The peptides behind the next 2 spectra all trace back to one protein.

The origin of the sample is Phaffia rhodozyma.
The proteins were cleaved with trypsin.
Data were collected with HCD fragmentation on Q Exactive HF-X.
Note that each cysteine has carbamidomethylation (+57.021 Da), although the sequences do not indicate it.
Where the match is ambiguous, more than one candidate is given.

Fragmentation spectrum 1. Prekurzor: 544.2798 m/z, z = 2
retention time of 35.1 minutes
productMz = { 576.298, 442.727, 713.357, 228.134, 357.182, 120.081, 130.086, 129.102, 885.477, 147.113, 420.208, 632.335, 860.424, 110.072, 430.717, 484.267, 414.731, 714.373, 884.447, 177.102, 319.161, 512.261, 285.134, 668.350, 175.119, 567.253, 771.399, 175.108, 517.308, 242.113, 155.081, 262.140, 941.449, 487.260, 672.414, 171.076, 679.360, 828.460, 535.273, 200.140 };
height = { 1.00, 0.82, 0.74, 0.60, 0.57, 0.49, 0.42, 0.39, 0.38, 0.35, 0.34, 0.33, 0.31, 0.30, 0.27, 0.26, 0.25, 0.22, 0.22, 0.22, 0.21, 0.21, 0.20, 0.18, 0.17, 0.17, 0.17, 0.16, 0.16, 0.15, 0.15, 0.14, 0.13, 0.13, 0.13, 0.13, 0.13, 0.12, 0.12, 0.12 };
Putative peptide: GGLFHGVTGDK
P(correct): 99%
Other contenders: none in contention
Interpreted peaks: 147.113 -> y1; 262.140 -> y2; 319.161 -> y3; 420.208 -> y4; 576.298 -> y6; 713.357 -> y7; 357.182 -> y7^2; 860.424 -> y8; 430.717 -> y8^2; 487.260 -> y9^2; 228.134 -> b3; 512.261 -> b5; 668.350 -> b7; 941.449 -> b10; 129.102 -> y1-H2O; 130.086 -> y1-NH3; 200.140 -> a3; 484.267 -> a5; 535.273 -> p-H2O^2; 285.134 -> internal FH; 110.072 -> immonium H; 120.081 -> immonium F

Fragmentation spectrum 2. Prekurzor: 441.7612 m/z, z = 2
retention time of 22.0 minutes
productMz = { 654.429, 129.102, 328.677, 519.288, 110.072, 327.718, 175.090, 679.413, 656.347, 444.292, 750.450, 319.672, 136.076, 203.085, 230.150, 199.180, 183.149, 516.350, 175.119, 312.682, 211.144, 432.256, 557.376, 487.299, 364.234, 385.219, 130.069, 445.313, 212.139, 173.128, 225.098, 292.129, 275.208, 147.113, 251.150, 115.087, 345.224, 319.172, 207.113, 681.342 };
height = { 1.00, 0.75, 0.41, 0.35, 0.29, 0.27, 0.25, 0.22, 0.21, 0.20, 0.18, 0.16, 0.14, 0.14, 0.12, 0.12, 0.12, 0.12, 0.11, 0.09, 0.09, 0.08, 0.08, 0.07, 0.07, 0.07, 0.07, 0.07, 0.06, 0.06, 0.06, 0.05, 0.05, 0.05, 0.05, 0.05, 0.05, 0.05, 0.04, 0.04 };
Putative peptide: LLHSLGSR
P(correct): 99%
Other contenders: none in contention
Interpreted peaks: 175.119 -> y1; 319.172 -> y3; 432.256 -> y4; 519.288 -> y5; 656.347 -> y6; 328.677 -> y6^2; 385.219 -> y7^2; 364.234 -> b3; 319.672 -> y6-H2O^2; 199.180 -> a2; 110.072 -> immonium H
Likely interfering peptide: MAYAGLKK [z=2] - 147.113 -> y1; 203.085 -> b2; 275.208 -> y2; 445.313 -> y4; 516.350 -> y5; 679.413 -> y6; 750.450 -> y7

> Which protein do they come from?
Acetylglutamate kinase arg6 (A0A0F7SRB3).

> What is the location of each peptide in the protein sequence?
LLHSLGSR (89-96), GGLFHGVTGDK (299-309).

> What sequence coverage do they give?
The protein has 911 residues and they cover 19 of them (2%).